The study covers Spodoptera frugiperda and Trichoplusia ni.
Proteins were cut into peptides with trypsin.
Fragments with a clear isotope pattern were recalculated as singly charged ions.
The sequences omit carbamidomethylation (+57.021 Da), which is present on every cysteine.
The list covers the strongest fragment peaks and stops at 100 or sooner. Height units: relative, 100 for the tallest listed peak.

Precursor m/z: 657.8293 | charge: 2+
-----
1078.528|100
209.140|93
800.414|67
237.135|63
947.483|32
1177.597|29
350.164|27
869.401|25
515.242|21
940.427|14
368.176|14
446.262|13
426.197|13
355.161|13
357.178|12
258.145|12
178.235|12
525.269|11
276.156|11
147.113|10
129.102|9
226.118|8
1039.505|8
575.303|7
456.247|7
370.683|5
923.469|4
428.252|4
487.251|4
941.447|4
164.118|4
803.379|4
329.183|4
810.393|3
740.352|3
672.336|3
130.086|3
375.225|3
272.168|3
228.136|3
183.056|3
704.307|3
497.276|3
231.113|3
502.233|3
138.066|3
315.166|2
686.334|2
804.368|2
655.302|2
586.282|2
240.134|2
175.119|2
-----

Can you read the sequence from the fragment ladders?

In neutral form, the 2+ precursor at m/z 657.8293 has a mass of 1313.644 Da.

y series read C-terminus first; origin at water plus a proton (19.018):
y1 147.113: +128.095 = K
y2 276.156: +129.043 = E
y3 375.225: +99.069 = V
y4 446.262: +71.037 = A
y5 575.303: +129.041 = E
y7 800.414: +225.111 = a gap that fits P + Q (order open)
y8 947.483: +147.069 = F
y9 1078.528: +131.045 = M
y10 1177.597: +99.069 = V
From: last y ion; to: whole peptide (MH+); difference: 137.05 = H

b-ion ladder, read starting at the N-terminus, from a single proton (1.007):
b2 237.135: +236.128 = a gap that fits H + V (order open)
b3 368.176: +131.041 = M
b4 515.242: +147.066 = F
b6 740.352: +225.110 = a gap that fits P + Q (order open)
b7 869.401: +129.049 = E
b8 940.427: +71.026 = A
b9 1039.505: +99.078 = V
What is left from the last b ion to MH+ less water: 257.14 = a gap that fits A + W, or E + K, or R + T (order open)

That gives HVMF(225.110 Da)EAVEK; these steps do not settle the rest.

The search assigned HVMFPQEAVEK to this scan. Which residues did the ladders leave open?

225.110 Da is PQ, whose residues add up to 225.111.
Peptide mass: 1313.644 Da (calculated).

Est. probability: 0.99
Interpreted peaks:
  147.113 y1
  276.156 y2
  375.225 y3
  446.262 y4
  575.303 y5
  800.414 y7
  947.483 y8
  1078.528 y9
  1177.597 y10
  237.135 b2
  368.176 b3
  515.242 b4
  740.352 b6
  370.683 b6²⁺
  869.401 b7
  940.427 b8
  1039.505 b9
  129.102 y1-H2O
  130.086 y1-NH3
  258.145 y2-H2O
  428.252 y4-H2O
  686.334 y6-NH3
  350.164 b3-H2O
  426.197 b7-H2O²⁺
  209.140 a2
  487.251 a4
  226.118 int PQ
  355.161 int PQE
  502.233 int FPQE
  525.269 int PQEAV